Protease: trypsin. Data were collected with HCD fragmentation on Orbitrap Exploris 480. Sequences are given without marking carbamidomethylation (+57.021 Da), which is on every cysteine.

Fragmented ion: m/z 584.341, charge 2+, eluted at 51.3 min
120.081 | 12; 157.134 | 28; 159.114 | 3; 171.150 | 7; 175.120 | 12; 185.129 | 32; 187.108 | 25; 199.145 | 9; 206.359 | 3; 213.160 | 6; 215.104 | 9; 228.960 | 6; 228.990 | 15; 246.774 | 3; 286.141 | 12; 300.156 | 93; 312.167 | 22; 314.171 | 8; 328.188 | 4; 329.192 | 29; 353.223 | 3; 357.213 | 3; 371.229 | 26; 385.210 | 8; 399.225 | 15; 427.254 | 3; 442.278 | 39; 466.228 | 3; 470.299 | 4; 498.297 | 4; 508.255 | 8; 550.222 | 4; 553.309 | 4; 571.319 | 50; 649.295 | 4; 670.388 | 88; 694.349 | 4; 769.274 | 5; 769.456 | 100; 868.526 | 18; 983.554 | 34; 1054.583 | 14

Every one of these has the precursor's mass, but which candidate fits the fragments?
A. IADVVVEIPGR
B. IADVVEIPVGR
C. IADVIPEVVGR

A, which is IADVVVEIPGR.

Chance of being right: 99%
Fragment matches: y1 175.12, y3 329.19, y4 442.28, y5 571.32, y6 670.39, y7 769.46, y8 868.53, y9 983.55, y10 1054.58, b2 185.13, b3 300.16, b4 399.23, b5 498.30, y3-NH3 312.17, y5-H2O 553.31, a2 157.13, a4 371.23, a5 470.30, internal VV-CO 171.15, internal DV-CO 187.11, internal VV 199.15, internal DV 215.10, internal ADV 286.14, internal DVV 314.17, internal VVE 328.19, internal ADVV 385.21, internal VVVE 427.25